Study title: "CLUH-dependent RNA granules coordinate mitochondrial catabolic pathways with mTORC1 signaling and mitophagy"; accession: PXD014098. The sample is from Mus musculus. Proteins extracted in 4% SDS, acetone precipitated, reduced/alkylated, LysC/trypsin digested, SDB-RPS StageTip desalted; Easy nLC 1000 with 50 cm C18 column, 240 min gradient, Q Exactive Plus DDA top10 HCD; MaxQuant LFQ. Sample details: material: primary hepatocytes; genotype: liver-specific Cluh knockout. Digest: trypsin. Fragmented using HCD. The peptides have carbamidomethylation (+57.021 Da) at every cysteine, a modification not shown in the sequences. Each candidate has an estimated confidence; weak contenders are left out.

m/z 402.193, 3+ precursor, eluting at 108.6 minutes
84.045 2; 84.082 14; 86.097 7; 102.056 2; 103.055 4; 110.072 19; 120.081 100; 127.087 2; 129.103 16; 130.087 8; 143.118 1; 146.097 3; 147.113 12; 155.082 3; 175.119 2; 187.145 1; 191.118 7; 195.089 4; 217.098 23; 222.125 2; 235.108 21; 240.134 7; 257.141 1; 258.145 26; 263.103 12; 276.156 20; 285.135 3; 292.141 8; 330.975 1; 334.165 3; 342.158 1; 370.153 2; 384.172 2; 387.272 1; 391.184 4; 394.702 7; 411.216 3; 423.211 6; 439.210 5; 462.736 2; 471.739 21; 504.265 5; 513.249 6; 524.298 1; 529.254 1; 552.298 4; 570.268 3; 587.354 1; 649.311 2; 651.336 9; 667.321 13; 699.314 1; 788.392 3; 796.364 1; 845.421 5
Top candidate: FDPGHFLDEK
Confidence in the match: 0.99
Modifications: none
Elemental formula: C56H77N13O17
Share of listed intensity explained: 84%
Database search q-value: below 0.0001
Residues the ladder does not order: none
Peak assignments: Imm-E-H2O = 84.05, Imm-K-NH3 = 84.08, Imm-L/I = 86.10, Imm-E = 102.06, Imm-H = 110.07, Imm-F = 120.08, PG-CO internal = 127.09, y1-H2O = 129.10, y1-NH3 = 130.09, y1 = 147.11, PG internal = 155.08, GH internal = 195.09, a2 = 235.11, HF-CO internal = 257.14, y2-H2O = 258.15, b2 = 263.10, y2 = 276.16, HF internal = 285.14, PGH internal = 292.14, GHF internal = 342.16, y3 = 391.18, y6++ = 394.70, y7++ = 423.21, PGHF internal = 439.21, y8-H2O++ = 462.74, y8++ = 471.74, y4 = 504.27, HFLD internal = 513.25, y9++ = 529.25, PGHFL internal = 552.30, y5 = 651.34, PGHFLD internal = 667.32, y6 = 788.39, y7 = 845.42